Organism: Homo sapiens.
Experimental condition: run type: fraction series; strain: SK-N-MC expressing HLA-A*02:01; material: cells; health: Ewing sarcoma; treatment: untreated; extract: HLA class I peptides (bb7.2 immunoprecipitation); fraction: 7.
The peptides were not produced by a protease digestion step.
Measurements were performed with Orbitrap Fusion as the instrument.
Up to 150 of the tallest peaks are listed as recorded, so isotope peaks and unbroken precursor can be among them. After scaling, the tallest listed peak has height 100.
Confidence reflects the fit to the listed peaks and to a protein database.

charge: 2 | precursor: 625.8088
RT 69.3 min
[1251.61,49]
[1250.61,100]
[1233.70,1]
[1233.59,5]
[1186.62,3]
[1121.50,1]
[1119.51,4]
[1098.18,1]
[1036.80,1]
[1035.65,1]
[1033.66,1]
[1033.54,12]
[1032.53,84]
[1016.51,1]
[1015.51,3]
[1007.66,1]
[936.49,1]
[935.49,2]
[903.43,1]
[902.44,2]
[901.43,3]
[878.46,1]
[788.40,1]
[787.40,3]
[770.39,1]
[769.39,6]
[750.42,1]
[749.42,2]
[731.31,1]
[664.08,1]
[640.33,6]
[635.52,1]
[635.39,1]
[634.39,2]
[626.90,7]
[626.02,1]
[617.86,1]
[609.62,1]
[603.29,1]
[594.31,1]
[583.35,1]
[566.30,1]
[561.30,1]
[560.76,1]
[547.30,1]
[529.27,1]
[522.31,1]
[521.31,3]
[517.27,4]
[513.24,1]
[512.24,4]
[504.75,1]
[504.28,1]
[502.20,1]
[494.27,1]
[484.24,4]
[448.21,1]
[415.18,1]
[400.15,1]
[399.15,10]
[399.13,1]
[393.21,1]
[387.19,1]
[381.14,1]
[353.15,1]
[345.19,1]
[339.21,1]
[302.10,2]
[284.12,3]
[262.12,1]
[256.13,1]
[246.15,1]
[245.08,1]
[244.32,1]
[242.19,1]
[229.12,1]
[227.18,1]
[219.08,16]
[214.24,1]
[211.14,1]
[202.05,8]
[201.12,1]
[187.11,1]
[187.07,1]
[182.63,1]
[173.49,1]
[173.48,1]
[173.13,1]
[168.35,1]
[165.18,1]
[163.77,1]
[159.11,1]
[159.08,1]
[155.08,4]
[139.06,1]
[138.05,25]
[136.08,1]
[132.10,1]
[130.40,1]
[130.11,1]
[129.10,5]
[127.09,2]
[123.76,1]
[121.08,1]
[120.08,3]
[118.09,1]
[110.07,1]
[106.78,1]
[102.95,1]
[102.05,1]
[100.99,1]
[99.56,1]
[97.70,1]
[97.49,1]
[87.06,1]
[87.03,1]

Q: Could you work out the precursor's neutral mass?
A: Evaluating 2 × (m/z − 1.00728) gives 1249.603 Da.

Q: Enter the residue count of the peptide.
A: Residue count: 11.

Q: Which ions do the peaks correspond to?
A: 132.10 y1 +L; 246.15 y2 +N; 393.21 y3 +F; 521.31 y4 +K; 634.39 y5 +L; 749.42 y6 +D; 878.46 y7 +E; 935.49 y8 +G; 1032.53 y9 +P; 219.08 b2 +AM[Oxidation]; 502.20 b5 +PGE; 1119.51 b10; 229.12 y2-NH3; 504.28 y4-NH3; 1015.51 y9-NH3; 155.08 b2-CH4SO; 1250.61 parent; 284.12 int. PGE; 302.10 int. GED; 399.15 int. PGED; 415.18 int. GEDL; 512.24 int. PGEDL; 640.33 int. PGEDLK; 87.06 immonium N; 102.05 immonium E; 120.08 immonium F; 121.08 immonium F isotope; 400.15 int. PGED isotope; 513.24 int. PGEDL isotope; 522.31 y4 isotope; 635.39 y5 isotope; 750.42 y6 isotope; 936.49 y8 isotope; 1016.51 y9-NH3 isotope; 1033.54 y9 isotope; 1251.61 parent isotope

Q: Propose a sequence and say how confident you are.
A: AM[Oxidation]PGEDLKFNL
Estimated probability: 99%